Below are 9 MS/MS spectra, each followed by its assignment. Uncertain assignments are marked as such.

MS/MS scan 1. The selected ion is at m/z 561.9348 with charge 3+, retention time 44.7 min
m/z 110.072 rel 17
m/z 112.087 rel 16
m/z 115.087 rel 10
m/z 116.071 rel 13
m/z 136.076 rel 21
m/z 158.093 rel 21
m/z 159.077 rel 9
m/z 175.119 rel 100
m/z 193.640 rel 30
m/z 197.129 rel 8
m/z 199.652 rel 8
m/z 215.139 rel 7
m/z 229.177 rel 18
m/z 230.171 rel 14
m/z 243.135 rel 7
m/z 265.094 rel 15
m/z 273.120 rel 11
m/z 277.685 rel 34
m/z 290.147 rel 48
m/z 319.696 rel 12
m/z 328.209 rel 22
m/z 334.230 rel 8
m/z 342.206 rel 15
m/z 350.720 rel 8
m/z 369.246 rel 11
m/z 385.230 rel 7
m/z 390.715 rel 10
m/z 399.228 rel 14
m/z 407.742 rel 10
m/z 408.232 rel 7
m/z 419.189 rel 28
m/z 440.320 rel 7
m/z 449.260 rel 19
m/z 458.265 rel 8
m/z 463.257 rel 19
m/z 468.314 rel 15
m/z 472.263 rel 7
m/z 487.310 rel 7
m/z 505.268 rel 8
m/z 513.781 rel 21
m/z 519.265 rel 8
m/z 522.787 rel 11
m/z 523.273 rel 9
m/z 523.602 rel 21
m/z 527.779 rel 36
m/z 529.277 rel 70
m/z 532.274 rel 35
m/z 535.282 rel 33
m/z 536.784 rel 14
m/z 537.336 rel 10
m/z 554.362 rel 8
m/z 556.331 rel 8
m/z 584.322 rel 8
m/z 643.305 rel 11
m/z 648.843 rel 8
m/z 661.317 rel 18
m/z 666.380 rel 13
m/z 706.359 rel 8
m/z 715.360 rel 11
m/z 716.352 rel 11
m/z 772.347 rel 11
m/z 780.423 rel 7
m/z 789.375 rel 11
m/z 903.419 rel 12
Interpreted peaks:
175.119	y1
290.147	y2
419.189	y3
532.274	y4
661.317	y5
789.375	y6
903.419	y7
193.640	b1++
158.093	y1-NH3
273.120	y2-NH3
643.305	y5-H2O
772.347	y6-NH3
468.314	b2-NH3
554.362	b3-H3PO4
277.685	b3-H3PO4++
342.206	b4-H3PO4++
399.228	b5-H3PO4++
463.257	b6-H3PO4++
527.779	b7-H3PO4++
584.322	b8-H3PO4++
648.843	b9-H3PO4++
706.359	b10-H3PO4++
529.277	precursor-H3PO4+++
215.139	EI-CO internal
243.135	EI internal
112.087	immonium R-NH3
230.171	intact tag
Peptide: (tmt)-RVS(ph)ENQEIEDR (confidence 99%)
Modified residues: a TMT 6/10/11-plex tag on the N-terminus and phosphorylation on S3 | Precursor error: -0.1 ppm | Intensity explained: 58% | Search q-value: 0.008 | Measured neutral mass: 1682.783 Da

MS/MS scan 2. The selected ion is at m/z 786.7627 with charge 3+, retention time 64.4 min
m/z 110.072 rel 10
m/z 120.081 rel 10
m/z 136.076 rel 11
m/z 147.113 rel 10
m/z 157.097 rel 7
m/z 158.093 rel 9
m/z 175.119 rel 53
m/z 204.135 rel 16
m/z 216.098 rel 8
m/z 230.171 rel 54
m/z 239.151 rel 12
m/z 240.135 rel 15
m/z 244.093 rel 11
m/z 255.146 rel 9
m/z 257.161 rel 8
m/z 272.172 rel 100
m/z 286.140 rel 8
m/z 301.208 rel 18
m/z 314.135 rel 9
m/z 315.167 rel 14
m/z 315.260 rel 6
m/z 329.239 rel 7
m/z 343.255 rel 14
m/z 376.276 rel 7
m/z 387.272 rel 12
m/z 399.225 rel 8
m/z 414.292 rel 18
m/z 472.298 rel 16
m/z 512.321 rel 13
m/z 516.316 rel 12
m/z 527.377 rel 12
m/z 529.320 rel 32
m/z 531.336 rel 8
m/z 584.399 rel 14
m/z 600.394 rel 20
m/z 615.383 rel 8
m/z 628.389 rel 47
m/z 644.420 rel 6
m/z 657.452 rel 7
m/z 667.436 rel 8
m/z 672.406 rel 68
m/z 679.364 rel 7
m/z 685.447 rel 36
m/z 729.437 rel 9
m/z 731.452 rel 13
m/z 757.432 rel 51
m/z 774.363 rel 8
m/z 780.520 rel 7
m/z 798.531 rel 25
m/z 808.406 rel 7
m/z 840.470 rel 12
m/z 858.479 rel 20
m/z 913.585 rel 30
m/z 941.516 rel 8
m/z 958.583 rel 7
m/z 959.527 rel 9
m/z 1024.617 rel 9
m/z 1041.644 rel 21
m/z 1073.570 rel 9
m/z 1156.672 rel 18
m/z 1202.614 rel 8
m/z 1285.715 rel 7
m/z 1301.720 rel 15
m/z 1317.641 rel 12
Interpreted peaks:
175.119	y1
387.272	y3
516.316	y4
615.383	y5
672.406	y6
399.225	b4
158.093	y1-NH3
257.161	y2-NH3
230.171	intact tag
Peptide: LEGVETTNEDQK(tmt)LGVEIVR (confidence 90%)
Modified residues: a TMT 6/10/11-plex tag on K12 | Precursor error: +0.9 ppm | Intensity explained: 21% | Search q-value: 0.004 | Measured neutral mass: 2357.266 Da

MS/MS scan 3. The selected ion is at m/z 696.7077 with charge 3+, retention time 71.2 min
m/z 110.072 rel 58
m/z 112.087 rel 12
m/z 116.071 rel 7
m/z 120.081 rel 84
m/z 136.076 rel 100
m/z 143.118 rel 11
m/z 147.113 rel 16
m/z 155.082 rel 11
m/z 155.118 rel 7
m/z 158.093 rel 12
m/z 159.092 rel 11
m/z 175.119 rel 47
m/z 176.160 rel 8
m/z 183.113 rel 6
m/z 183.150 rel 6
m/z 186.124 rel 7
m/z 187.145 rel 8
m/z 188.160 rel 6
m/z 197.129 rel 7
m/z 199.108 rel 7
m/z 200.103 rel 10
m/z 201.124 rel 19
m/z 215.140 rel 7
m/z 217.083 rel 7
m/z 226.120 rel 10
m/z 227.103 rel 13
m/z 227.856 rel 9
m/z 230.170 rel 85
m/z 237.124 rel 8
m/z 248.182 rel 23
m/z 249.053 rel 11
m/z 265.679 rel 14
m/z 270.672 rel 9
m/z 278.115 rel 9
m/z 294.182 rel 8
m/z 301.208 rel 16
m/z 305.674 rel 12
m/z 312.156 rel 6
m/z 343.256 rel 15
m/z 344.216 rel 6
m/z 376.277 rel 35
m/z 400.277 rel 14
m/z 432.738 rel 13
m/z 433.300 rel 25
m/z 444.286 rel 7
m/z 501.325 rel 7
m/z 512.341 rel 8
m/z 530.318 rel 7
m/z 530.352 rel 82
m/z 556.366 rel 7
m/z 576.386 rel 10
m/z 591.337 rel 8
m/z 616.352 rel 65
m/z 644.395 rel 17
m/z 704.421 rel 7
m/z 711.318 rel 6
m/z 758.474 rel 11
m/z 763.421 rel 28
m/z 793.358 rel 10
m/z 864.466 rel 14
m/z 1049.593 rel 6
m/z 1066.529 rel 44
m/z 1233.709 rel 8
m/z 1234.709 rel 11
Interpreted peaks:
376.277	y1
433.300	y2
530.352	y3
265.679	y3++
644.395	y4
301.208	b1
400.277	b2
501.325	b3
616.352	b4
763.421	b5
864.466	b6
1066.529	b8
512.341	y3-H2O
155.082	PG internal
183.113	VT-H2O internal
187.145	IT-CO internal
197.129	IT-H2O internal
201.124	VT internal
215.140	IT internal
217.083	TD internal
278.115	YN internal
120.081	immonium F
136.076	immonium Y
230.170	intact tag
Peptide: (tmt)-AVTDFTSDITYNPGK(tmt) via the M+1 peak (confidence 99%)
Modified residues: a TMT 6/10/11-plex tag on the N-terminus and a TMT 6/10/11-plex tag on K15 | Intensity explained: 60% | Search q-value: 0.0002 | Measured neutral mass: 2087.101 Da (M+1 peak)

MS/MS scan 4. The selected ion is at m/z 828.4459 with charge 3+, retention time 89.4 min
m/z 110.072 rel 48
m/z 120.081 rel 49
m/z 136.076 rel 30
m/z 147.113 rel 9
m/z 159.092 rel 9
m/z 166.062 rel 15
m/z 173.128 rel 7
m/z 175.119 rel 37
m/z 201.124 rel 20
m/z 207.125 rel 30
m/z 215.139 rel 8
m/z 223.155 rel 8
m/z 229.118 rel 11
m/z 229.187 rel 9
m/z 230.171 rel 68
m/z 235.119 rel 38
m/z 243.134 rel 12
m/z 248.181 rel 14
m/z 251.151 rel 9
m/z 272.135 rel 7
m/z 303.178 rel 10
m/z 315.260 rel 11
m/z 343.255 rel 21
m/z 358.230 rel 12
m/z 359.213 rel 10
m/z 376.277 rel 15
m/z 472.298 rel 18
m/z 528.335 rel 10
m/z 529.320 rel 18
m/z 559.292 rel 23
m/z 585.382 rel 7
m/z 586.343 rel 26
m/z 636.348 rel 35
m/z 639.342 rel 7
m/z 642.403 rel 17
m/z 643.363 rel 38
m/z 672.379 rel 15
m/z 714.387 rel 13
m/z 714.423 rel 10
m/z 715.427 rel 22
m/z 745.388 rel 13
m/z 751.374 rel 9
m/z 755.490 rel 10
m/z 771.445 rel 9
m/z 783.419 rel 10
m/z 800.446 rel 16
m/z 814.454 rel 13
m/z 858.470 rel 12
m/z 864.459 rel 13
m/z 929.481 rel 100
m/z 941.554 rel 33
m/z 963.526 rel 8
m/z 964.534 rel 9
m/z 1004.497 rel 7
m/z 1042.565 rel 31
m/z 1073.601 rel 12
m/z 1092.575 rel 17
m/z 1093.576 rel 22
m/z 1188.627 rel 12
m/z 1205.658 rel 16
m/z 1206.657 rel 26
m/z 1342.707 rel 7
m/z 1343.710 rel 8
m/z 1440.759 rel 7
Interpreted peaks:
175.119	y1
636.348	y5
751.374	y6
864.459	y7
963.526	y8
1092.575	y9
1205.658	y10
1342.707	y11
343.255	b1
472.298	b2
586.343	b3
814.454	b5
929.481	b6
1042.565	b7
272.135	y2-NH3
1188.627	y10-NH3
315.260	a1
173.128	IS-CO internal
201.124	IS internal
207.125	PH-CO internal
215.139	LE-CO internal
223.155	HL-CO internal
229.118	LD internal
235.119	PH internal
243.134	LE internal
251.151	HL internal
110.072	immonium H
120.081	immonium F
230.171	intact tag
964.534	y8 M+1
1093.576	y9 M+1
1206.657	y10 M+1
1343.710	y11 M+1
Peptide: (tmt)-IENLDDLPHLEVLDISFNR via the M+2 peak (confidence 99%)
Modified residues: a TMT 6/10/11-plex tag on the N-terminus | Intensity explained: 63% | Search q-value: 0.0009 | Measured neutral mass: 2482.316 Da (M+2 peak)

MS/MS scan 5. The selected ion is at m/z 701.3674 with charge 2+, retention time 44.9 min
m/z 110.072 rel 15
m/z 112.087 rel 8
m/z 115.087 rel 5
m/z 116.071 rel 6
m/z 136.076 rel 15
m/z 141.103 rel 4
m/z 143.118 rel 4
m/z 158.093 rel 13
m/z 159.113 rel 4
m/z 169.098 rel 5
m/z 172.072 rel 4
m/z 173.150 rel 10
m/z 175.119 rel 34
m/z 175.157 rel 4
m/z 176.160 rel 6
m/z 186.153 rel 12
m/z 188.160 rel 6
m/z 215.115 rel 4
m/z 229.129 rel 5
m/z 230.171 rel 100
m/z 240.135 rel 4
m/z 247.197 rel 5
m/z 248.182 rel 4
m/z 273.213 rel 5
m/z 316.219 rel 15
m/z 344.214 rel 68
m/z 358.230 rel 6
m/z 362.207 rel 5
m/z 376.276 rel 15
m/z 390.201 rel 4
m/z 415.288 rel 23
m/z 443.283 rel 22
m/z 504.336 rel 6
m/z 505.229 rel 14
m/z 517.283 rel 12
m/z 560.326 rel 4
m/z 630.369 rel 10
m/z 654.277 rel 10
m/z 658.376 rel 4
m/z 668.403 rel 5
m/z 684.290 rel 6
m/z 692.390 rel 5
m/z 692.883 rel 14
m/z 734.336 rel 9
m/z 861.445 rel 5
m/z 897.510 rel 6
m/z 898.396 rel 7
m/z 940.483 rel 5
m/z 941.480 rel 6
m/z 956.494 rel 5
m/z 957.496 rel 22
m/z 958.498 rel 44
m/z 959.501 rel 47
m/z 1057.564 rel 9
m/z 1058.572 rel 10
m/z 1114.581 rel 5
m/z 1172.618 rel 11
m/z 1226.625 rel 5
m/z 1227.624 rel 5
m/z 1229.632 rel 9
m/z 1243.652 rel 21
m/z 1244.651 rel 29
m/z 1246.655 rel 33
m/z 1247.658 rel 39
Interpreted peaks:
376.276	y1
504.336	y2
390.201	b1
505.229	b2
734.336	b4
362.207	a1
136.076	immonium Y
230.171	intact tag
Peptide: (tmt)-C(cam)DTQYQK(tmt) via the M+1 peak (confidence 55%) / something unlisted (confidence 45%)
Measured neutral mass: 1400.720 Da (M+1 peak)

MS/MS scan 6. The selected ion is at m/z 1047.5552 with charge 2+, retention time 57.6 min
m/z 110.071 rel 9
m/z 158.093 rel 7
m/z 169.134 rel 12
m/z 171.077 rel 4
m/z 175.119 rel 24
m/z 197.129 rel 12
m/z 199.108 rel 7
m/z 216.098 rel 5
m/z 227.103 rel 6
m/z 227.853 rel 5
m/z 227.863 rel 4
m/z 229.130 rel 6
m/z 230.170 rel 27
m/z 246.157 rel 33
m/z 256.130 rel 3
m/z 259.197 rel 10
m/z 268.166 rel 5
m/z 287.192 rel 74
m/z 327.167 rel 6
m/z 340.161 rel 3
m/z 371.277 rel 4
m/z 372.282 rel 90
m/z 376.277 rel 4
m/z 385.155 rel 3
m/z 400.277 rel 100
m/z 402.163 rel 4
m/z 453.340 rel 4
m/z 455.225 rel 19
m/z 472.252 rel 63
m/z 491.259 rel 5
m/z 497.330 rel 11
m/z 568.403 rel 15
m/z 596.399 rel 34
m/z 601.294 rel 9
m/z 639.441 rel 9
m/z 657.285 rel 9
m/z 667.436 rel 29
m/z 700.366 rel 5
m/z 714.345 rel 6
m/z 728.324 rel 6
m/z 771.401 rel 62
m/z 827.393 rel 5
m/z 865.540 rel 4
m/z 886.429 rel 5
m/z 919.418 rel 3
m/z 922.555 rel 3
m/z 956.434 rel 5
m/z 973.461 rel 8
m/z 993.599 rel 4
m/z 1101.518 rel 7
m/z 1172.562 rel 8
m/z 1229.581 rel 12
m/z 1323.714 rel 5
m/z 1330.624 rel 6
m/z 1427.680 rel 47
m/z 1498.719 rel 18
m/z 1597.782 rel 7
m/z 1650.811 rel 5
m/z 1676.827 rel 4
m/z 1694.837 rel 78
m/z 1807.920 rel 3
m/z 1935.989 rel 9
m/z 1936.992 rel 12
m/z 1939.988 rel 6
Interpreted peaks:
175.119	y1
246.157	y2
472.252	y4
601.294	y5
700.366	y6
771.401	y7
886.429	y8
973.461	y9
1101.518	y10
1172.562	y11
1229.581	y12
1330.624	y13
1427.680	y14
714.345	y14++
1498.719	y15
1597.782	y16
1694.837	y17
1807.920	y18
287.192	b1
400.277	b2
497.330	b3
596.399	b4
667.436	b5
865.540	b7
922.555	b8
993.599	b9
1323.714	b12
158.093	y1-NH3
229.130	y2-NH3
455.225	y4-NH3
956.434	y9-NH3
1676.827	y17-H2O
259.197	a1
372.282	a2
568.403	a4
639.441	a5
169.134	PV-CO internal
197.129	PV internal
199.108	PT internal
216.098	QS internal
227.103	EP internal
256.130	PTG internal
268.166	PVA internal
327.167	APTG internal
402.163	AQSD internal
230.170	intact tag
Peptide: (tmt)-GIPVAPTGAQSDAVEPEAR (confidence 99%)
Modified residues: a TMT 6/10/11-plex tag on the N-terminus | Precursor error: +0.1 ppm | Intensity explained: 90% | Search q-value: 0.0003 | Measured neutral mass: 2093.096 Da

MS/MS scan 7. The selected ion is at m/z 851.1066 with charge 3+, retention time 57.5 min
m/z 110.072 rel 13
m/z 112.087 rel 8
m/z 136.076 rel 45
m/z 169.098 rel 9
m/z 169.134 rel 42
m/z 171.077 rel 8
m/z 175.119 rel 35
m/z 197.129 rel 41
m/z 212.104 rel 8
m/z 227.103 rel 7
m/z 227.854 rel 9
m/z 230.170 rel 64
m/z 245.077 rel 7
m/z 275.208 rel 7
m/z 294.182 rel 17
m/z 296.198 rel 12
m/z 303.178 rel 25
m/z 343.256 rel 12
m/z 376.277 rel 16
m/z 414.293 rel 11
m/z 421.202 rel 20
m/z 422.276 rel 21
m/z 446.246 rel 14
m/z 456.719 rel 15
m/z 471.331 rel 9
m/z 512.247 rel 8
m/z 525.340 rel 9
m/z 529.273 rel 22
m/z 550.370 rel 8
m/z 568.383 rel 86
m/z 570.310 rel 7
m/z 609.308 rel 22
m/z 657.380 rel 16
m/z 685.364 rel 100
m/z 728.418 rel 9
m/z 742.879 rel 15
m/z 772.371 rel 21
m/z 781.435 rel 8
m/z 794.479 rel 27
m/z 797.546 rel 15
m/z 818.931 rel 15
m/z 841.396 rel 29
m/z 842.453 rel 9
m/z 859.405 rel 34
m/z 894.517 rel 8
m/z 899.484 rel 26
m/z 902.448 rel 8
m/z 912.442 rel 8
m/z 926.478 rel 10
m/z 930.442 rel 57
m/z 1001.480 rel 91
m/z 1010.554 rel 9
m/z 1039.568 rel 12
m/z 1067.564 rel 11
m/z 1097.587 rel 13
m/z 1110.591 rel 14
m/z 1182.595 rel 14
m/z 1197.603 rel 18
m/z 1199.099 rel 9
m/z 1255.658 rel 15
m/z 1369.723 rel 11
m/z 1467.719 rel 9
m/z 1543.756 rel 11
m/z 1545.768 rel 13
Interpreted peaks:
175.119	y1
303.178	y2
529.273	y4
685.364	y5
1255.658	y10
1369.723	y12
742.879	y13++
912.442	y18++
343.256	b1
414.293	b2
657.380	b4
728.418	b5
842.453	b7
899.484	b8
1067.564	b10
1182.595	b11
512.247	y4-NH3
781.435	y6-NH3
894.517	y7-NH3
1110.591	y9-NH3
1467.719	y13-NH3
212.104	GGP internal
112.087	immonium R-NH3
230.170	intact tag
Peptide: (tmt)-LAENAGGGPAN(deam)GGQSELLRPEQR (confidence 98%)
Modified residues: a TMT 6/10/11-plex tag on the N-terminus and deamidation on N11 | Precursor error: -0.4 ppm | Intensity explained: 36% | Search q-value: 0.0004 | Measured neutral mass: 2550.298 Da

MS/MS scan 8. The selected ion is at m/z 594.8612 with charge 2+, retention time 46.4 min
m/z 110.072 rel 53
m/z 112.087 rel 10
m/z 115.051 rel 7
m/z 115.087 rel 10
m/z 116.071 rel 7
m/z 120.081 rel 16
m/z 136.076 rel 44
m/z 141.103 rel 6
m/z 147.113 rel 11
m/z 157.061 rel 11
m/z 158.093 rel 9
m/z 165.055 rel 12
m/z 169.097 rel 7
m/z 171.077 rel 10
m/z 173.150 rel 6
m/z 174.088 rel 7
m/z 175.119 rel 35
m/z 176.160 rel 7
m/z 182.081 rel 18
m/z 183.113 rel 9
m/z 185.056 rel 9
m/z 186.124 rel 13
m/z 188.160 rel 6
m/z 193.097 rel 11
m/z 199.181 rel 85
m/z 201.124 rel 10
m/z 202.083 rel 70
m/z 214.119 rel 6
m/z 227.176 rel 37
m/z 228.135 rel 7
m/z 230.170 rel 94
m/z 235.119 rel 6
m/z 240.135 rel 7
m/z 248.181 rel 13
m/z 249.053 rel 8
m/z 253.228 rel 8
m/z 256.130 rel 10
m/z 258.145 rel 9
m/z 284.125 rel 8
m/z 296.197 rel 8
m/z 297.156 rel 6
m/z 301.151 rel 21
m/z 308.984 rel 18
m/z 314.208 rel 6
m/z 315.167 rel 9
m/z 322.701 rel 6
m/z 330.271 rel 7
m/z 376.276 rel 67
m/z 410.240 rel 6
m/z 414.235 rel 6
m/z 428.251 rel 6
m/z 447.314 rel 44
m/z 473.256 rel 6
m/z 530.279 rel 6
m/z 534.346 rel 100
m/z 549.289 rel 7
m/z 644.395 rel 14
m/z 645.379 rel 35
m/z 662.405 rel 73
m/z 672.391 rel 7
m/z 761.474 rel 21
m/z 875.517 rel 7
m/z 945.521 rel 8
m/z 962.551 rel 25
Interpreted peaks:
376.276	y1
447.314	y2
534.346	y3
662.405	y4
761.474	y5
875.517	y6
962.551	y7
227.176	b2
314.208	b3
428.251	b4
644.395	y4-H2O
645.379	y4-NH3
322.701	y4-H2O++
945.521	y7-NH3
296.197	b3-H2O
410.240	b4-H2O
199.181	a2
174.088	SN-CO internal
183.113	IS-H2O internal
186.124	NV-CO internal
201.124	IS internal
202.083	SN internal
214.119	NV internal
228.135	VQ internal
297.156	ISN-H2O internal
301.151	SNV internal
315.167	ISN internal
414.235	ISNV internal
230.170	intact tag
Peptide: LISNVQSAK(tmt) (confidence 99%)
Modified residues: a TMT 6/10/11-plex tag on K9 | Precursor error: +0.1 ppm | Intensity explained: 66% | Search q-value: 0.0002 | Measured neutral mass: 1187.708 Da

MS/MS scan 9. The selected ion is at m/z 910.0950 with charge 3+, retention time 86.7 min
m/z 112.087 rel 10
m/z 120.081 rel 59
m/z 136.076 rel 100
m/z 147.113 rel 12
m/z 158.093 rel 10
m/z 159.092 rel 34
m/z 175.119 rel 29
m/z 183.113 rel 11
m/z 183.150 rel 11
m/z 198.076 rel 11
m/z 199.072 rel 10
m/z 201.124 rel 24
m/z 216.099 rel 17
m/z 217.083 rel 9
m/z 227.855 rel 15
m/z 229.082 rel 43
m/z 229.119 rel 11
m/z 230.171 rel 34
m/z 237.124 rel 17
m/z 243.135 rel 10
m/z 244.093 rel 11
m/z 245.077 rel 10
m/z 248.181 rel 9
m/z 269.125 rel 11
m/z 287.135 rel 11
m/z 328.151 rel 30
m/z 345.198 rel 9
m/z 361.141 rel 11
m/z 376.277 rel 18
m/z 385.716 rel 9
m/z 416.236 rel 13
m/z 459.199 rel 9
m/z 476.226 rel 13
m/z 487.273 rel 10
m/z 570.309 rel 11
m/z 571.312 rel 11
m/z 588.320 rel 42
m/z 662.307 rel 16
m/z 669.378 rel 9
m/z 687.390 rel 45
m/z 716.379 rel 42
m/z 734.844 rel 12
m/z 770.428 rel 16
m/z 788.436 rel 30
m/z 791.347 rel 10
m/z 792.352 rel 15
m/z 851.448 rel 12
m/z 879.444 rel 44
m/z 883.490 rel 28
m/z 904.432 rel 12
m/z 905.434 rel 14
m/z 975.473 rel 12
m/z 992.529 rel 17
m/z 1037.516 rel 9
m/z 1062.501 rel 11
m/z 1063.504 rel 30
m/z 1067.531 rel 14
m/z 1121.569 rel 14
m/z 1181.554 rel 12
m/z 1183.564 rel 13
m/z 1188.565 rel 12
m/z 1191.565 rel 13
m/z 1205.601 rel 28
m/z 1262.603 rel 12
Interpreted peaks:
175.119	y1
476.226	y4
662.307	y5
791.347	y6
904.432	y7
975.473	y8
1062.501	y9
416.236	b2
487.273	b3
588.320	b4
687.390	b5
788.436	b6
1181.554	b9
158.093	y1-NH3
459.199	y4-NH3
570.309	b4-H2O
669.378	b5-H2O
770.428	b6-H2O
183.113	TV-H2O internal
199.072	DT-H2O internal
201.124	TV internal
216.099	TN internal
217.083	DT internal
243.135	IE internal
269.125	TNA-H2O internal
287.135	TNA internal
112.087	immonium R-NH3
120.081	immonium F
136.076	immonium Y
159.092	immonium W
230.171	intact tag
905.434	y7 M+1
Peptide: (tmt)-GEATVTYDDTNAAQSAIEWFD(-h2o)GR (confidence 85%) / something unlisted (confidence 15%)
Modified residues: a TMT 6/10/11-plex tag on the N-terminus and dehydration on D21 | Precursor error: +0.6 ppm | Intensity explained: 54% | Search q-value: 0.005 | Measured neutral mass: 2727.263 Da

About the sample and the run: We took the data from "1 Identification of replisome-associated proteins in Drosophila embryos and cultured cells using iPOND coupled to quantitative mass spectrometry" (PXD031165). In terms of species, the sample is from Drosophila melanogaster. iPOND (isolation of proteins on nascent DNA) coupled to TMT quantitative proteomics was used to identify replication fork-associated proteins in post-MZT Drosophila embryos and cultured S2 cells. EdU pulse-labelled samples were compared with thymidine chase controls across biological replicates multiplexed in one TMT experiment per system. Digestion protease: trypsin. Ion dissociation was performed by HCD.